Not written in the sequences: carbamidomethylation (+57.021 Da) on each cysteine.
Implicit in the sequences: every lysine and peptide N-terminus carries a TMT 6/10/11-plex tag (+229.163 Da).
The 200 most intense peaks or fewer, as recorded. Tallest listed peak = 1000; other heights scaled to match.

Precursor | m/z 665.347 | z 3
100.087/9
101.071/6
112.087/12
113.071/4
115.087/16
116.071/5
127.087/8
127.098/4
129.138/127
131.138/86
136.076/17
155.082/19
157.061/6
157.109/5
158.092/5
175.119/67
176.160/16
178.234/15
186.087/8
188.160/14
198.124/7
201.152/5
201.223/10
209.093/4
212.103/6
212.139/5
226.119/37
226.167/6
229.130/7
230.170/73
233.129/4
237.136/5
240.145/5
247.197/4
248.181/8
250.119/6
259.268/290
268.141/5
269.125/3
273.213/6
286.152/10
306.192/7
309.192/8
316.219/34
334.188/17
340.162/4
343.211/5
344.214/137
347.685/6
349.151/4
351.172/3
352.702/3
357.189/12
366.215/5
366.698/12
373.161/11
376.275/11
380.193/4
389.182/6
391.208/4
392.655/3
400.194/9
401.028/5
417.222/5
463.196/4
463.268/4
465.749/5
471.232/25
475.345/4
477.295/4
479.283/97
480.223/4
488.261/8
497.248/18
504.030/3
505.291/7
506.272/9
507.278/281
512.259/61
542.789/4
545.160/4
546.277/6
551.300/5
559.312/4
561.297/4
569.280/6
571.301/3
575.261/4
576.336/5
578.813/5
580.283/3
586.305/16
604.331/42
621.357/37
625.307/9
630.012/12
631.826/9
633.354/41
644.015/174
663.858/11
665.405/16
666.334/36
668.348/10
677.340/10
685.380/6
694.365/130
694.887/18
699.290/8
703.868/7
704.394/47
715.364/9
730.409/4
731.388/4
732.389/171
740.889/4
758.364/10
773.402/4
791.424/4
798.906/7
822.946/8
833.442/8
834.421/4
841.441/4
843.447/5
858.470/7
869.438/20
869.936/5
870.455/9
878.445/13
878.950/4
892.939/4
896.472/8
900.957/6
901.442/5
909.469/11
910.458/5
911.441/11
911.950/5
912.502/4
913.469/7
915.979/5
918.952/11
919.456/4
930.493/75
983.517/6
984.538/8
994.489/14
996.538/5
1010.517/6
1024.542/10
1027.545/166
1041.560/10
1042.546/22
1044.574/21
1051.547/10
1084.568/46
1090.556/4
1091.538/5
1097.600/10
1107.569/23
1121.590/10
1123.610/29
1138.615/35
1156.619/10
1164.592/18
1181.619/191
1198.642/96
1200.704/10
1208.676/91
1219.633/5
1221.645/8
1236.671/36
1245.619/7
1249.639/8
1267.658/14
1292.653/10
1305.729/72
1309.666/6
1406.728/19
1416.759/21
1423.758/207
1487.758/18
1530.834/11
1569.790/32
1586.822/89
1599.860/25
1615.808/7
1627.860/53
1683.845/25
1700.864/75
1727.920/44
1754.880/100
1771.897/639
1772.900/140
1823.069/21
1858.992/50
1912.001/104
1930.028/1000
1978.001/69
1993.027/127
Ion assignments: b2 at 507.278 | y13-CH4SO at 1423.758 | parent-CH4SO+++ at 644.015 | b4 at 732.389 | b1 at 344.214 | y6-CH4SO at 694.365 | reporter ion at 129.138 | a2 at 479.283 | y11-CH4SO at 1198.642 | a9 at 1208.676 | y14-CH4SO at 1586.822 | reporter ion at 131.138 | tag ion at 230.170 | y1 at 175.119 | b13-CH4SO at 1627.860 | a4 at 704.394 | b3 at 604.331 | b9 at 1236.671 | a1 at 316.219 | b11-CH4SO at 1416.759 | y9-CH4SO at 1044.574 | b6-NH3 at 869.438 | y4-NH3 at 497.248 | y13 at 1487.758 | immonium Y at 136.076 | y8-NH3 at 994.489 | immonium R-NH3 at 112.087 | y6 at 758.364 | y2-NH3 at 286.152 | y11++ at 631.826 | y3-NH3 at 400.194 | b4-NH3 at 715.364 | y11-NH3 at 1245.619 | y9-NH3++ at 546.277 | immonium Q at 101.071 | b7 at 983.517 | a3 at 576.336 | y1-H2O at 157.109 | y1-NH3 at 158.092 | y3 at 417.222 | y9-NH3 at 1091.538 | b14++ at 910.458 | b11++ at 740.889
Peptide matches:
1. NYPQPGPPRPM[Oxidation]PNQR (high, 90%)
Modified residues: oxidation on M11; Theoretical neutral mass: 1993.0155 Da; Share of listed intensity explained: 33%; Taxon: Bacillus subtilis; Order taken from the database: P5-P7, P8-R9, P10-M11, N13-Q14

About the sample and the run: Source species: Bacillus subtilis PY79. Proteolytic enzyme: trypsin. Measured on Orbitrap Fusion.